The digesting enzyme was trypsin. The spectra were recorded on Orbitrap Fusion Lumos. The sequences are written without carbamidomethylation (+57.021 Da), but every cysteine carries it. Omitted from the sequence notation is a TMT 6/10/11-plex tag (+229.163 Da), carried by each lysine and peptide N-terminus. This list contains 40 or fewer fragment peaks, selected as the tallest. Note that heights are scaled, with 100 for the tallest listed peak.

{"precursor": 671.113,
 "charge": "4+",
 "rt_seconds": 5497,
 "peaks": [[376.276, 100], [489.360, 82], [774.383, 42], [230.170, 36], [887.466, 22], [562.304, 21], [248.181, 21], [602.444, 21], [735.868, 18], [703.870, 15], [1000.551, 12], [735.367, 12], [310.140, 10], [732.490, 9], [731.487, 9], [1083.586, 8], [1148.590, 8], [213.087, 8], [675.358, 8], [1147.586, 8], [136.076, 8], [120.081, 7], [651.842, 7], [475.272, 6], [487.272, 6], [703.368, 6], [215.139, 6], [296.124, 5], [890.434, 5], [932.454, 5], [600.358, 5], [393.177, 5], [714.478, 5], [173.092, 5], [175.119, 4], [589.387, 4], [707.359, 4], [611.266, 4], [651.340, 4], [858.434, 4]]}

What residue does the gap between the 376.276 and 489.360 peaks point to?
The spacing of 113.084 matches leucine or isoleucine (L/I), whose residue mass is 113.084.

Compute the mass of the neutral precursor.
2680.423 Da. Working: subtract the proton mass 1.00728 from the m/z, then multiply by 4.

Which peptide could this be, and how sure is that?
* GSTSPDLLM(+15.99)HQGPPDTAEIIK | 0.99

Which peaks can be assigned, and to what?
m/z 173.09: int. TA
m/z 213.09: int. PD
m/z 230.17: intact tag
m/z 310.14: int. PPD
m/z 376.28: y1
m/z 475.27: b3
m/z 489.36: y2
m/z 562.30: b4
m/z 602.44: y3
m/z 611.27: int. PPDTAE
m/z 731.49: y4
m/z 735.37: b12^2+
m/z 735.87: b12^2+ M+1
m/z 774.38: b6
m/z 887.47: b7
m/z 1000.55: b8
m/z 1083.59: b9-CH4SO
m/z 1147.59: b9
m/z 1148.59: b9 M+1

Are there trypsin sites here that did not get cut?
The peptide contains none.

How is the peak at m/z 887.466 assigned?
m/z 887.466 is labelled b7, which refers to the first 7 residues (GSTSPDL), charge 1+.

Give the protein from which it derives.
Alpha-ketoglutarate dehydrogenase component 4 (Kgd4, Q9CQX8), residues 57 to 77; number of other genes with the same peptide: 1.